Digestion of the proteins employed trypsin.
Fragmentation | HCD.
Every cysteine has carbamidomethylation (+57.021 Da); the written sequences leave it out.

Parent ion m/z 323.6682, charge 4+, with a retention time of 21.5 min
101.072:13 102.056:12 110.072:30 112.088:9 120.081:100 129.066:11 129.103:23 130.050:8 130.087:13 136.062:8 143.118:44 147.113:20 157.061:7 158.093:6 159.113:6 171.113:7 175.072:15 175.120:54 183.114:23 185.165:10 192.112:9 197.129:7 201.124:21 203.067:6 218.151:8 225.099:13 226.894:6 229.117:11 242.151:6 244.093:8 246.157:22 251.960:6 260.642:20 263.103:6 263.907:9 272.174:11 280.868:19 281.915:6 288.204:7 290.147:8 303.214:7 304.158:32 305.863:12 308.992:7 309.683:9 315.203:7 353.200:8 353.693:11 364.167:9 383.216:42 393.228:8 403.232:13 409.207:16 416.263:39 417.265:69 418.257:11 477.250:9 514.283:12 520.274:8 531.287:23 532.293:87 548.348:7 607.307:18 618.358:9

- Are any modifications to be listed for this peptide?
  None to report.

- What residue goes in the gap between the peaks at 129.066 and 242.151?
  The observed gap, 113.085, agrees with the residue mass of leucine or isoleucine (L/I), 113.084.

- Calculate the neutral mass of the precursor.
  Applying (m/z − 1.00728) × 4 yields 1290.644 Da.

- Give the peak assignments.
  y1+ = 175.120 | y2+ = 246.157 | y3+ = 383.216 | y3++ = 192.112 | y4+ = 520.274 | y4++ = 260.642 | y5+ = 607.307 | y5++ = 304.158 | y6++ = 353.693 | b2+ = 129.066 | b3+ = 242.151 | y1-NH3+ = 158.093 | y7-NH3++ = 409.207 | a2+ = 101.072 | H immonium = 110.072 | R-NH3 immonium = 112.088

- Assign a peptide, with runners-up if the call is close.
  AGLTDQVSHHAR (confidence 0.99)

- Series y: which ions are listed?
  y1, y2, y3, y4, y5 and y6.

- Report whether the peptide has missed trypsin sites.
  No.